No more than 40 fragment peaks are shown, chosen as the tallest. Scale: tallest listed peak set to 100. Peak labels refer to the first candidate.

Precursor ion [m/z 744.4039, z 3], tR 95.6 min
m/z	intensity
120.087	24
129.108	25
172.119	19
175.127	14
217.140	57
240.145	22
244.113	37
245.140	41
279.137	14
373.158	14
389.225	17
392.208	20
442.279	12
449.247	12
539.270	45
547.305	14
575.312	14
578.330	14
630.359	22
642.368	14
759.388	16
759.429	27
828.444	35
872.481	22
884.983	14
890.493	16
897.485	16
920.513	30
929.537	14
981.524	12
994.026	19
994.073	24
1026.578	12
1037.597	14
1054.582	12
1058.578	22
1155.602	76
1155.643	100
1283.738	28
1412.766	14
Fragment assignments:
y3 +VDR	389.225
y5 +QI	630.359
y6 +E	759.388
y7 +I	872.481
y8 +W	1058.578
y9 +P	1155.602
y10 +K	1283.738
y10²⁺	642.368
y11 +E	1412.766
y13²⁺ +GW	828.444
y14²⁺ +L	884.983
y15²⁺ +A	920.513
y16²⁺ +F	994.026
b3 +MLF	392.208
a2	217.140
Sequence: MLFALGWEKPWIEQIVDR
Confidence in the match: 0.99
Modified residues: none | Molecular formula: C106H159N25O26S | Calculated monoisotopic mass: 2230.1609 Da | Intensity explained: 42% | Cleavages seen: 12 of 17 | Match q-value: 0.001 | Source protein: Uncharacterized protein (CHLRE_16g651550v5, A8J9F6) | Order not shown by the fragments: M1-L2, G6-W7, Q14-I15, V16-R18

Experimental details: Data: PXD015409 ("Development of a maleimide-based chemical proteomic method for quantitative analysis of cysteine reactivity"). This sample is of Chlamydomonas reinhardtii origin. Sample conditions: strain: CC-2895 6145c mt-; genotype: wild type; material: cells; medium: Tris-acetate-phosphate (TAP); time: mid-log phase; treatment: N-propargylmaleimide labelling. Protease: trypsin. The mass spectrometer was TripleTOF 5600.